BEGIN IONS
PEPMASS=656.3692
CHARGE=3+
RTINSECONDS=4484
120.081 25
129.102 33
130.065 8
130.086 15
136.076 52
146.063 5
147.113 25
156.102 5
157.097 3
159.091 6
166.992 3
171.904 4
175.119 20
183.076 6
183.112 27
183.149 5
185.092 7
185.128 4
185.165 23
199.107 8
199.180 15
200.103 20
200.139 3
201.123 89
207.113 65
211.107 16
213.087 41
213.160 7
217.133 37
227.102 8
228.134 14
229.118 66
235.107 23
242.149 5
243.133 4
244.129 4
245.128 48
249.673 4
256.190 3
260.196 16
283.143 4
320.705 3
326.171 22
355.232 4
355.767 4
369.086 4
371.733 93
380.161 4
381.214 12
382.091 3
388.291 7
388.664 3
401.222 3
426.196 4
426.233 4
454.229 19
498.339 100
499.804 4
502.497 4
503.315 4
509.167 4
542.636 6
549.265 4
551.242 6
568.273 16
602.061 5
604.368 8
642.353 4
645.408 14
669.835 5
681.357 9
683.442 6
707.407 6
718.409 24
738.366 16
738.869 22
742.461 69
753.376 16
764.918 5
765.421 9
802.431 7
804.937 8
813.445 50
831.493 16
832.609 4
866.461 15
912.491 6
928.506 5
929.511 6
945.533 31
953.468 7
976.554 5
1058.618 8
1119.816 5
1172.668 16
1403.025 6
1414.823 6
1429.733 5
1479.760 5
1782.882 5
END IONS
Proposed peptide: EVLPDLQNLNLNTDKLK
Estimated confidence: 90%
Modified residues: none
Calculated mass: 1966.0735 Da
Precursor error: +6.2 ppm
Share of listed intensity explained: 35%
Cleavages seen: 14 of 16
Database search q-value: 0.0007
From protein: Nucleoporin NUP192 (NUP192, P47054)
Taxon: Saccharomyces cerevisiae
Labelled peaks: y1 = 147.113, y2 = 260.196, y3 = 388.291, y4 = 503.315, y5 = 604.368, y6 = 718.409, y7 = 831.493, y8 = 945.533, y9 = 1058.618, y10 = 1172.668, y12(2+) = 707.407, y13(2+) = 764.918, y14(2+) = 813.445, y14(3+) = 542.636, b2 = 229.118, y1-H2O = 129.102, y1-NH3 = 130.086, y8-NH3 = 928.506, y11-NH3(2+) = 642.353, y14-NH3(2+) = 804.937, b2-H2O = 211.107, a2 = 201.123, LPD internal = 326.171, PDLQ internal = 454.229, PDLQN internal = 568.273, PDLQNL internal = 681.357, y13(2+) 13C = 765.421, y8-NH3 13C = 929.511

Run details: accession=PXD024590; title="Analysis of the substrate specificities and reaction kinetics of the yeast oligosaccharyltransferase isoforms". The sample was sourced from Saccharomyces cerevisiae. Sample conditions: strain: BY4742 derivative; material: purified oligosaccharyltransferase complex; genotype: OST3 complex only (ost6 deletion, OST3 overexpression, OST4-1D4 tag); extract: tryptic peptides, EndoH deglycosylated. The peptides result from digestion with trypsin. Setup: Q Exactive, HCD.